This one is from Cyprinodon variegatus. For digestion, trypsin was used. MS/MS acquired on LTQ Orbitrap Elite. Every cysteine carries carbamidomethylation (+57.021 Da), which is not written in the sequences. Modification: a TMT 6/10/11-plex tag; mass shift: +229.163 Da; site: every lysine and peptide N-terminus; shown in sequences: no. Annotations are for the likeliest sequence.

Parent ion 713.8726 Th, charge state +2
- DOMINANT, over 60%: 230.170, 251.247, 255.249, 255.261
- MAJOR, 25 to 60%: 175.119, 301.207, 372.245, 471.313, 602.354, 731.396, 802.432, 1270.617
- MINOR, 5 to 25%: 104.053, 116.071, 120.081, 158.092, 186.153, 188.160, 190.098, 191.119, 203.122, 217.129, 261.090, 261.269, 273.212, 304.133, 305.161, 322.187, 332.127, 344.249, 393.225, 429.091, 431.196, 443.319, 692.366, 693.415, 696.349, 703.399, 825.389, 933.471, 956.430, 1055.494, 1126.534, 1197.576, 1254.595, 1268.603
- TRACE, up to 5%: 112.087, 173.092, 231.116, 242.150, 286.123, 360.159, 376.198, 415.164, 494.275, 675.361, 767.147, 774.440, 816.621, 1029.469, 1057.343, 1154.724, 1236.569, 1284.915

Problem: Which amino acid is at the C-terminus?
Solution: R = arginine.

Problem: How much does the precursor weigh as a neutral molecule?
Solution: 1425.731 Da, which is the difference m/z − 1.00728 multiplied by 2.

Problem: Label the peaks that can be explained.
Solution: 104.05 (imm. M), 112.09 (imm. R-NH3), 120.08 (imm. F), 158.09 (y1-NH3), 173.09 (internal TA), 175.12 (y1), 203.12 (internal VM-CO), 230.17 (tag ion), 231.12 (internal VM), 261.09 (internal ME), 273.21 (a1), 286.12 (internal AMT-H2O), 301.21 (b1), 304.13 (internal AMT), 305.16 (y2-NH3), 322.19 (y2), 332.13 (internal MEA), 344.25 (a2), 360.16 (internal VME), 372.25 (b2), 376.20 (y3-NH3), 393.23 (y3), 431.20 (internal AVME), 443.32 (a3), 471.31 (b3), 494.28 (y4), 602.35 (b4), 696.35 (y6), 703.40 (a5), 731.40 (b5), 774.44 (a6), 802.43 (b6), 825.39 (y7), 933.47 (b7), 956.43 (y8), 1055.49 (y9), 1126.53 (y10)

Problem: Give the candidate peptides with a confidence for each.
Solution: AAVMEAMTAFR - 99%

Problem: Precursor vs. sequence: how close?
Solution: The deviation from the calculated m/z of 713.8728 is -0.3 ppm.

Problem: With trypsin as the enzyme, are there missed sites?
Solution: None were missed.